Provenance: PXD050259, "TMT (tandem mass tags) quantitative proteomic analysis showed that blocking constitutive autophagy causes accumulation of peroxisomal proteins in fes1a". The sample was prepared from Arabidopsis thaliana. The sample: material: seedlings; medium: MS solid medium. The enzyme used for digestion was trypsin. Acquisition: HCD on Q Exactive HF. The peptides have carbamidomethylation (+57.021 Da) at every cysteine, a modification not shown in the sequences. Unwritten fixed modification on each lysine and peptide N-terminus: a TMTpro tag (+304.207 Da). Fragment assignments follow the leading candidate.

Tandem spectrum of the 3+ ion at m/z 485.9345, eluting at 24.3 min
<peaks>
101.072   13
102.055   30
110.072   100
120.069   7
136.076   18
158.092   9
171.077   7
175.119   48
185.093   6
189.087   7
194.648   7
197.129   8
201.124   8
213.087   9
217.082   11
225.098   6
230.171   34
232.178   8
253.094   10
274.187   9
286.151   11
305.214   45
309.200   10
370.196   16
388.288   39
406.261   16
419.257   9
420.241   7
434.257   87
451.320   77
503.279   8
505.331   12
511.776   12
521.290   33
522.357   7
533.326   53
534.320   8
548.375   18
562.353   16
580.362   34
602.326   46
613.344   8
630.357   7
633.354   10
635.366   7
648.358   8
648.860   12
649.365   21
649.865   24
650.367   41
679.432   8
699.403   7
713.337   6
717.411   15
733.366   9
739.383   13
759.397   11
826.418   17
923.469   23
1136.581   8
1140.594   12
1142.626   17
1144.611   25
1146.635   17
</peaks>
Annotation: 175.119 y1+ +R, 602.326 y5+, 739.383 y6+ +H, 370.196 y6++, 826.418 y7+ +S, 923.469 y8+ +P, 511.776 y9++ +V, 434.257 b1+ +E, 533.326 b2+ +V, 717.411 b4+ +PS, 158.092 y1-NH3+, 286.151 y2-NH3+, 699.403 b4-H2O+, 406.261 a1+, 505.331 a2+, 101.072 Q immonium, 102.055 E immonium, 110.072 H immonium, 305.214 whole tag
Best candidate: EVPSHDAIQR (confidence 99%)
Modifications: only the fixed ones
Theoretical neutral mass: 1454.7802 Da
Cleavages seen: 6 of 9
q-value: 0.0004
Observed mass: 1454.782 Da